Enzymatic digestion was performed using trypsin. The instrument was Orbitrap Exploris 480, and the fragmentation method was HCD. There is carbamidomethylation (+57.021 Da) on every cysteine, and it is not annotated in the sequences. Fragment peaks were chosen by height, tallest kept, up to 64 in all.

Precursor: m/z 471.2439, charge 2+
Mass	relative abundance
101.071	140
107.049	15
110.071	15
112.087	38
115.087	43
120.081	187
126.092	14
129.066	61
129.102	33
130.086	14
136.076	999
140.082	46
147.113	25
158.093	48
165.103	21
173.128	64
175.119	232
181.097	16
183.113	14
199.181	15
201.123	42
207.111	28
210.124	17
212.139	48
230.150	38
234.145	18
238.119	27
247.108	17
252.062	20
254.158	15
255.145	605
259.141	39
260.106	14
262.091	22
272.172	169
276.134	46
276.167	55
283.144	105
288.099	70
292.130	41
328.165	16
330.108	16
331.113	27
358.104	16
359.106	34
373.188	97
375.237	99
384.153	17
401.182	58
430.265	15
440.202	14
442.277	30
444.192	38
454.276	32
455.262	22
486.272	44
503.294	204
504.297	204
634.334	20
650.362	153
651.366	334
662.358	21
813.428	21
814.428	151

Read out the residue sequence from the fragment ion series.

The precursor appears at m/z 471.2439 with charge 2+; its neutral mass is 940.473 Da.

Beginning at water plus a proton (19.018), read the y ions from the C-terminus:
y1 175.119: +156.101 = R
y2 276.167: +101.048 = T
y3 375.237: +99.070 = V
y4 503.294: +128.057 = Q
y5 650.362: +147.068 = F
y6 813.428: +163.066 = Y
Mass difference, last y ion to MH+: 128.05 = a gap consistent with Q, or A + G

b series, read from the N-terminus, beginning at a proton (1.007):
b(n) 129.066: +128.059 = a gap consistent with Q, or A + G
b(n) 292.130: +163.064 = Y

Together the steps give {128.059}YFQVTR, with each open stretch written as its mass.

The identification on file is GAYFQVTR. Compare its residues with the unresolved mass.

128.059 = GA (calculated 128.059)
Whole peptide: calculated 940.477 Da, measured 940.473.

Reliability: firm
Annotated peaks: y1 (175.119), y2 (276.167), y3 (375.237), y4 (503.294), y5 (650.362), y6 (813.428), b2 (129.066), b3 (292.130), y1-NH3 (158.093), y2-NH3 (259.141), y4-NH3 (486.272), a2 (101.071), int VT-CO (173.128), int VT-H2O (183.113), int VT (201.123), int FQ (276.134), immonium R-NH3 (112.087), immonium F (120.081), immonium Y (136.076)